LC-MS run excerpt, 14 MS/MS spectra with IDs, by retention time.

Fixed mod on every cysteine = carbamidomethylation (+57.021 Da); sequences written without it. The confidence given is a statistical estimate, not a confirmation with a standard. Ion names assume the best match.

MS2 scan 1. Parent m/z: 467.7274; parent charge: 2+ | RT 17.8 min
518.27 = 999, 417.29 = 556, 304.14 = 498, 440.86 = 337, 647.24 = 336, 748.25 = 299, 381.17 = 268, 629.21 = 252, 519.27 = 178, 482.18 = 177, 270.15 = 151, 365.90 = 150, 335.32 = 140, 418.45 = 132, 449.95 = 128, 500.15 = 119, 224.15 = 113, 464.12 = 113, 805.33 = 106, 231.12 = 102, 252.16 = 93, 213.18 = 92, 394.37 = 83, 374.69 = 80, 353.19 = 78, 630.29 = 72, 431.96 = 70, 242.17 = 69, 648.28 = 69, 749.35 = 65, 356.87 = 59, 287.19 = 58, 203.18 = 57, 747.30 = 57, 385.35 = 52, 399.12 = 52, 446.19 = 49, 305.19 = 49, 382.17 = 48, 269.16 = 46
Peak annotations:
| m/z | ion |
|---|---|
| 270.15 | b3-H2O |
| 287.19 | y2-NH3 |
| 304.14 | y2 |
| 365.90 | y6-H2O++ |
| 374.69 | y6++ |
| 394.37 | y7-H2O++ |
| 417.29 | y3 |
| 418.45 | y3 M+1 |
| 500.15 | b5-H2O |
| 518.27 | y4 |
| 519.27 | y4 M+1 |
| 629.21 | y5-H2O |
| 647.24 | y5 |
| 648.28 | y5 M+1 |
| 748.25 | y6 |
| 749.35 | y6 M+1 |
| 805.33 | y7 |
Ranked matches:
1) EGTETIER [almost certain]

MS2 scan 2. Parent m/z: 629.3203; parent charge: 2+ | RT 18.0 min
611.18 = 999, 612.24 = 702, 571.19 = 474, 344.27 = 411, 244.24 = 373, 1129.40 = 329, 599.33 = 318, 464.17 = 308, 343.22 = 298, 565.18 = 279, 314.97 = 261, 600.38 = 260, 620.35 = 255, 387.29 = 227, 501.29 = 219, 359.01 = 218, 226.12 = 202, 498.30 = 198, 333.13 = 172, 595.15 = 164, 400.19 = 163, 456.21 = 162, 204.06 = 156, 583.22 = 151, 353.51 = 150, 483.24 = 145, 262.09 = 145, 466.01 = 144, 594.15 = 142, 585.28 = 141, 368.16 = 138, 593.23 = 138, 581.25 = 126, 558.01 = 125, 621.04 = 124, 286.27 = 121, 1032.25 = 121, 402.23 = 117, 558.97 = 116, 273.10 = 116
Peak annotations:
| m/z | ion |
|---|---|
| 226.12 | b2 |
| 262.09 | y2 |
| 359.01 | y3 |
| 464.17 | y8-H2O++ |
| 565.18 | y10++ |
| 620.35 | p-H2O++ |
| 621.04 | p-NH3++ |
| 1032.25 | y9 |
| 1129.40 | y10 |
Ranked matches:
1) KPSETLNEPDK [highly likely]

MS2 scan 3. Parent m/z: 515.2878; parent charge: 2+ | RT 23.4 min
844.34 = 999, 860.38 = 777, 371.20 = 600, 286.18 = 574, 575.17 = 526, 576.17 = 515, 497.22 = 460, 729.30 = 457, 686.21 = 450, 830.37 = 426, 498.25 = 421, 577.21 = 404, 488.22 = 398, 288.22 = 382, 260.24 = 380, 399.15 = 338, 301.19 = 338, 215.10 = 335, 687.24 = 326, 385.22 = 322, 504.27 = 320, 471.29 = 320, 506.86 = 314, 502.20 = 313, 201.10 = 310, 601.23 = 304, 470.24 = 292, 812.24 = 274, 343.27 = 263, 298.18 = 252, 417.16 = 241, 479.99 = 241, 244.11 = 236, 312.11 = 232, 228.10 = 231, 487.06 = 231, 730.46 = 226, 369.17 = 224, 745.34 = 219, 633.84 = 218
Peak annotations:
| m/z | ion |
|---|---|
| 288.22 | y2 |
| 301.19 | b3 |
| 417.16 | y3 |
| 470.24 | y4-H2O |
| 487.06 | y9++ |
| 488.22 | y4 |
| 601.23 | y5 |
| 729.30 | y7 |
| 730.46 | y7 M+1 |
| 844.34 | y8 |
Ranked matches:
1) GKDGALAEIR [almost certain]

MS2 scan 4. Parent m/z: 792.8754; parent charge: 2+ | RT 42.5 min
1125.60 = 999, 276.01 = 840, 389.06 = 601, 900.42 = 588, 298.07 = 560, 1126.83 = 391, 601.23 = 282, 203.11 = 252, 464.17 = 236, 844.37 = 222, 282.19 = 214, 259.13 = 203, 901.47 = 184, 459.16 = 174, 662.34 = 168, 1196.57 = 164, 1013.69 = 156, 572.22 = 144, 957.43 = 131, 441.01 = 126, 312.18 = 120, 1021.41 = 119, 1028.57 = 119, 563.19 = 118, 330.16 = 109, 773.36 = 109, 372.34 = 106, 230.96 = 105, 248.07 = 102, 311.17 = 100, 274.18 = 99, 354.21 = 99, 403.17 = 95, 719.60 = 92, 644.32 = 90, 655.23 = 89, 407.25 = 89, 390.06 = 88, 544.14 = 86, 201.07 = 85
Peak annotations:
| m/z | ion |
|---|---|
| 203.11 | a2 |
| 230.96 | b2 |
| 274.18 | y2 |
| 389.06 | a4 |
| 403.17 | y3 |
| 644.32 | y5 |
| 773.36 | y6 |
| 1021.41 | y8 |
Ranked matches:
1) MVDAM[+15.9949]TFEQIEVR [highly likely]

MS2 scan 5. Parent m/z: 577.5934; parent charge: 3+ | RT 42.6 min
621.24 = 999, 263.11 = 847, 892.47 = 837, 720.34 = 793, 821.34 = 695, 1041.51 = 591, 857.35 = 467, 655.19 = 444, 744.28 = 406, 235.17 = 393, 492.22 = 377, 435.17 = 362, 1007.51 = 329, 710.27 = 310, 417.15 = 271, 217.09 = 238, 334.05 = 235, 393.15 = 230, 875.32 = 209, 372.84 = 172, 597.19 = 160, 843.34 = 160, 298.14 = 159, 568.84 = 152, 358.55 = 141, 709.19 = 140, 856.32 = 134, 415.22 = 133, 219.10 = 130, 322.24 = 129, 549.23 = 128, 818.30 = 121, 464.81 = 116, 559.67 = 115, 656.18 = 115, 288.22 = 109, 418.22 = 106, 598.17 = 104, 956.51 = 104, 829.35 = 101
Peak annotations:
| m/z | ion |
|---|---|
| 417.15 | y3-H2O |
| 435.17 | y3 |
| 655.19 | y5 |
| 656.18 | y5 M+1 |
| 709.19 | b7 |
| 818.30 | y6 |
| 856.32 | b8 |
| 875.32 | y7 |
Ranked matches:
1) TCGVYGAFGYGYPYR [highly likely]

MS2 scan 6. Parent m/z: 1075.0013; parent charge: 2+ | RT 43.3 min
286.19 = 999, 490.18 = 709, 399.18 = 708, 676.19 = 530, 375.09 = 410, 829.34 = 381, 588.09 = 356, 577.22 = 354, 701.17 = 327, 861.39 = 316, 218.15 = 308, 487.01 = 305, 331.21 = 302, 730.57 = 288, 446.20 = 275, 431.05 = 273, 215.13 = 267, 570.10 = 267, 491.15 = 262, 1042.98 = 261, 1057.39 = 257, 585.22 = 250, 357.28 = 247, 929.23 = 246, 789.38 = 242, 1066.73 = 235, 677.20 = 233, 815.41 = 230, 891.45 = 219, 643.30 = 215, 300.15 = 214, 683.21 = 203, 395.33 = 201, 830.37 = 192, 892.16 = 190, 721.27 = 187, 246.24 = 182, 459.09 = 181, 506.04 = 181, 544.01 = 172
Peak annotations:
| m/z | ion |
|---|---|
| 218.15 | y2 |
| 331.21 | y3 |
| 446.20 | y4 |
| 459.09 | a4 |
| 487.01 | b4 |
| 570.10 | b5-H2O |
| 577.22 | y5 |
| 588.09 | b5 |
| 683.21 | b6-H2O |
| 701.17 | b6 |
| 891.45 | y8 |
| 929.23 | b9 |
Ranked matches:
1) M[+15.9949]DSHTINGGTIDNSIMDLAK [almost certain]

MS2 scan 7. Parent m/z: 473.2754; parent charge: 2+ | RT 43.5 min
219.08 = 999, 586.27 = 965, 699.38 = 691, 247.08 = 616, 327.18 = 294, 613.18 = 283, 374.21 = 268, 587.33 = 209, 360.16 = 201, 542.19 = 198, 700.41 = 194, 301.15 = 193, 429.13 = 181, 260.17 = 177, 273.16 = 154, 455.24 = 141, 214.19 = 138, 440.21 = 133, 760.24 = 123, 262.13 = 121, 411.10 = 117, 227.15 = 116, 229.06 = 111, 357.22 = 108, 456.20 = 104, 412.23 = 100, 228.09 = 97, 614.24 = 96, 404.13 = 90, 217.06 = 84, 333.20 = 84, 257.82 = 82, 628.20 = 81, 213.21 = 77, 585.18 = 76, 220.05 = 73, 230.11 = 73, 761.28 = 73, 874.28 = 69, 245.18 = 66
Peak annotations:
| m/z | ion |
|---|---|
| 219.08 | a2 |
| 229.06 | b2-H2O |
| 247.08 | b2 |
| 260.17 | y2 |
| 357.22 | y3-NH3 |
| 360.16 | b3 |
| 374.21 | y3 |
| 455.24 | b4-H2O |
| 586.27 | y5 |
| 587.33 | y5 M+1 |
| 699.38 | y6 |
| 700.41 | y6 M+1 |
Ranked matches:
1) DMIIVNLK [highly likely]

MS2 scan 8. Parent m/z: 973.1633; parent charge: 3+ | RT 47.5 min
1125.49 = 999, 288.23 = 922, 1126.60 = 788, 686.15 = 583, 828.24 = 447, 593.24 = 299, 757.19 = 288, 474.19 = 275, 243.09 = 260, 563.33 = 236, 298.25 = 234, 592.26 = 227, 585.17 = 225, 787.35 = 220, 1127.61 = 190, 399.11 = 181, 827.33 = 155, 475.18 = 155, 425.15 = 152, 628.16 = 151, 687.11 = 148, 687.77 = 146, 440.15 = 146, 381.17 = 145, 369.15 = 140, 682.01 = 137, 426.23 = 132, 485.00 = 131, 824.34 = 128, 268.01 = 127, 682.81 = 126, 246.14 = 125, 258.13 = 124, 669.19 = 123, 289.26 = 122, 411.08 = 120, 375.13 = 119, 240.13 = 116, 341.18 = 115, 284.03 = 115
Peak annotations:
| m/z | ion |
|---|---|
| 243.09 | b2 |
| 288.23 | y2 |
| 440.15 | a4 |
| 474.19 | y4 |
| 563.33 | y11++ |
| 628.16 | b5 |
| 669.19 | y6-NH3 |
| 686.15 | y6 |
| 687.11 | y6 M+1 |
| 757.19 | y7 |
| 824.34 | b7 |
| 828.24 | y8 |
| 1125.49 | y11 |
| 1126.60 | y11 M+1 |
Ranked matches:
1) NQKPCPVLDVTEAGSPVPSLAAPDADIR [highly likely]

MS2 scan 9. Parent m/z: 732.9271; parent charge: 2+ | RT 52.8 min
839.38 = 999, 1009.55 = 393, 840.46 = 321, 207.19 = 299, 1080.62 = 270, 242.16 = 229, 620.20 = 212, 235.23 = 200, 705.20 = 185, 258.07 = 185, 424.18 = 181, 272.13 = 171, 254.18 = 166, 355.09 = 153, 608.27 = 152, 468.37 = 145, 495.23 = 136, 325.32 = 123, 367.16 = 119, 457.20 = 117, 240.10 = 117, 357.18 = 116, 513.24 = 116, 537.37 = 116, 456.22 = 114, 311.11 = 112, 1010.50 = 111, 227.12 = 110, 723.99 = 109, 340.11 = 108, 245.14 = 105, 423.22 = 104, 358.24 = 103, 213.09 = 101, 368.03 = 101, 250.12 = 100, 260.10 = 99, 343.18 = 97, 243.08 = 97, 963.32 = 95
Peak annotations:
| m/z | ion |
|---|---|
| 254.18 | b3-H2O |
| 272.13 | b3 |
| 357.18 | a4 |
| 367.16 | b4-H2O |
| 456.22 | b5 |
| 495.23 | b6-H2O |
| 513.24 | b6 |
| 608.27 | b7-H2O |
| 723.99 | p-H2O++ |
| 839.38 | y7 |
| 840.46 | y7 M+1 |
| 1009.55 | y9 |
| 1010.50 | y9 M+1 |
| 1080.62 | y10 |
Ranked matches:
1) LASLAGLPPELLDR [highly likely]

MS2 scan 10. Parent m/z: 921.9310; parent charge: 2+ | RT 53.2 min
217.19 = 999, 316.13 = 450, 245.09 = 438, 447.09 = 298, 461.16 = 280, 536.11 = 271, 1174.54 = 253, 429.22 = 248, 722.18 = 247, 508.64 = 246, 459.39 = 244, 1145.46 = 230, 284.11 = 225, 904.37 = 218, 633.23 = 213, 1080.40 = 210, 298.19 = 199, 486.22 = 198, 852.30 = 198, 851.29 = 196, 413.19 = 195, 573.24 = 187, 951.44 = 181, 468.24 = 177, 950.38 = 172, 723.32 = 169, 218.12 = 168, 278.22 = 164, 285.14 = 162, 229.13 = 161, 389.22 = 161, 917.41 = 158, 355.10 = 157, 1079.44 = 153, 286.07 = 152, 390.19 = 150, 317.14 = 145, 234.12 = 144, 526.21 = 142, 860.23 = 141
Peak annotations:
| m/z | ion |
|---|---|
| 217.19 | a2 |
| 245.09 | b2 |
| 447.09 | b4 |
| 536.11 | y4 |
| 722.18 | y6 |
| 851.29 | y7 |
| 950.38 | y8 |
| 1079.44 | y9 |
Ranked matches:
1) MLSDLGFEVESVEEMK [almost certain]

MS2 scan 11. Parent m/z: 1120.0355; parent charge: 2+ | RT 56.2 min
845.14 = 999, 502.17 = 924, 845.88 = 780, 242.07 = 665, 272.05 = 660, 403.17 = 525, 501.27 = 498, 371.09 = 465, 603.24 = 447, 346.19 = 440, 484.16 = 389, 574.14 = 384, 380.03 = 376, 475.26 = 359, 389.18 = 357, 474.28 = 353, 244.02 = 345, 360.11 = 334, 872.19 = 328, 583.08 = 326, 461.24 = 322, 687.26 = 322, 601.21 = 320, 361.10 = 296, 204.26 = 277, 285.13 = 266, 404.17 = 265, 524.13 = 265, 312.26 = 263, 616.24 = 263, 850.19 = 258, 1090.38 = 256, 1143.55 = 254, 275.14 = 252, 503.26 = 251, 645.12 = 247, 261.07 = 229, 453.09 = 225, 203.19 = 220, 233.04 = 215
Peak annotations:
| m/z | ion |
|---|---|
| 203.19 | a2 |
| 346.19 | b3 |
| 403.17 | b4 |
| 501.27 | y4 |
| 502.17 | b5 |
| 503.26 | b5 M+1 |
| 601.21 | b6 |
Ranked matches:
1) MVDGVVLVVDAYEGCMPQTR [highly likely]

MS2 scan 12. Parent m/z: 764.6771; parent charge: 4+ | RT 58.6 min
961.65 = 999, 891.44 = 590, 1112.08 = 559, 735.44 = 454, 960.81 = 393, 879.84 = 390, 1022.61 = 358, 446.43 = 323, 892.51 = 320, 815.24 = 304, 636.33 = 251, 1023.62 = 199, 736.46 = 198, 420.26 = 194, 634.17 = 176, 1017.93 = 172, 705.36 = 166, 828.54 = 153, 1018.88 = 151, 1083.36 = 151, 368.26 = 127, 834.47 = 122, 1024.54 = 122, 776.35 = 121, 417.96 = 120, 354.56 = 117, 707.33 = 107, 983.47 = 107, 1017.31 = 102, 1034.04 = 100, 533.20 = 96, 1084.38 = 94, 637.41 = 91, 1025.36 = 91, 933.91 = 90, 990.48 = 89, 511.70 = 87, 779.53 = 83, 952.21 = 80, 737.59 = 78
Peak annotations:
| m/z | ion |
|---|---|
| 368.26 | b7++ |
| 417.96 | b8++ |
| 420.26 | y3 |
| 446.43 | b9++ or y8++ |
| 511.70 | b10++ |
| 533.20 | y4 |
| 634.17 | y5 |
| 636.33 | b6 |
| 637.41 | b6 M+1 |
| 705.36 | y6 |
| 735.44 | b7 |
| 736.46 | b7 M+1 |
| 776.35 | y7 |
| 779.53 | y14++ |
| 815.24 | y15++ |
| 834.47 | b8 |
| 879.84 | y16++ or b25+++ |
| 891.44 | y8 |
| 892.51 | y8 M+1 |
| 933.91 | b17++ |
| 952.21 | y17-H2O++ |
| 960.81 | y17++ |
| 983.47 | b18++ |
| 990.48 | y9 |
| 1017.93 | y18++ |
| 1022.61 | b10 |
| 1023.62 | b10 M+1 |
| 1034.04 | b19++ |
| 1083.36 | b20++ or y19++ |
Ranked matches:
1) IRVPLGVVGMIYEARPNVTVDAATLCLK [almost certain]

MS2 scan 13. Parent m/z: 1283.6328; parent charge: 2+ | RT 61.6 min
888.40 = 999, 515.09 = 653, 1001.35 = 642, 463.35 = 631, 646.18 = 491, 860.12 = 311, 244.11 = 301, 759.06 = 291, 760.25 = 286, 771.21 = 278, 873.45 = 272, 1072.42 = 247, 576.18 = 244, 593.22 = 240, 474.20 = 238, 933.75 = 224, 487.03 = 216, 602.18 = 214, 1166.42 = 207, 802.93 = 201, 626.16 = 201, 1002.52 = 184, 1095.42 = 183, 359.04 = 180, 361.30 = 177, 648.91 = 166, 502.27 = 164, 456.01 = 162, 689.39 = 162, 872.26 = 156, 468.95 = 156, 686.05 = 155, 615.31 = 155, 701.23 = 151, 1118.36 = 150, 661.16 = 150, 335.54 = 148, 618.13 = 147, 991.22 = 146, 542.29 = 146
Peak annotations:
| m/z | ion |
|---|---|
| 361.30 | y3 |
| 474.20 | y4 |
| 487.03 | a4 |
| 515.09 | b4 |
| 602.18 | y6 |
| 618.13 | a5 |
| 646.18 | b5 |
| 701.23 | b12++ |
| 873.45 | y9 |
| 888.40 | b7 |
| 1001.35 | b8 |
| 1002.52 | b8 M+1 |
| 1072.42 | b9 |
Ranked matches:
1) DFDHMLEIANNTEYGLTGALLTK [almost certain]

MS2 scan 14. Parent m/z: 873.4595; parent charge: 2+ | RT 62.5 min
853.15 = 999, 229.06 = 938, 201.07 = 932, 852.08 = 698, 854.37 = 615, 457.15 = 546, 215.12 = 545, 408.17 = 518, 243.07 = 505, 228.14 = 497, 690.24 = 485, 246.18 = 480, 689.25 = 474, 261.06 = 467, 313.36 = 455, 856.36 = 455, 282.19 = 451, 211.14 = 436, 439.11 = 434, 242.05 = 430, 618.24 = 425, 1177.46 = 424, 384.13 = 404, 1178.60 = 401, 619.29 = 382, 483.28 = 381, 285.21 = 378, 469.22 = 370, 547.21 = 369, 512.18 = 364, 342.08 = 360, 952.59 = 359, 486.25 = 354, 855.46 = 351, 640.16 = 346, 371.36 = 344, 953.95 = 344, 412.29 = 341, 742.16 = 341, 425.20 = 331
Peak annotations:
| m/z | ion |
|---|---|
| 201.07 | a2 |
| 211.14 | b2-H2O |
| 229.06 | b2 |
| 243.07 | y2-H2O |
| 261.06 | y2 |
| 342.08 | b3 |
| 408.17 | y3 |
| 439.11 | b4-NH3 or y7++ |
| 1177.46 | y10 |
Ranked matches:
1) EVLNIDNAIENIFNK [highly likely]

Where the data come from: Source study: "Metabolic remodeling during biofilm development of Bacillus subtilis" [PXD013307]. Source species: Bacillus subtilis subsp. subtilis NCIB 3610 = ATCC 6051 = DSM 10. Sample details: strain: NCIB 3610; material: pellicle biofilm cells; time: 28 h. Protein digestion was performed with trypsin. MS/MS fragmentation: HCD. Expect fragment mass errors of up to 0.5 m/z.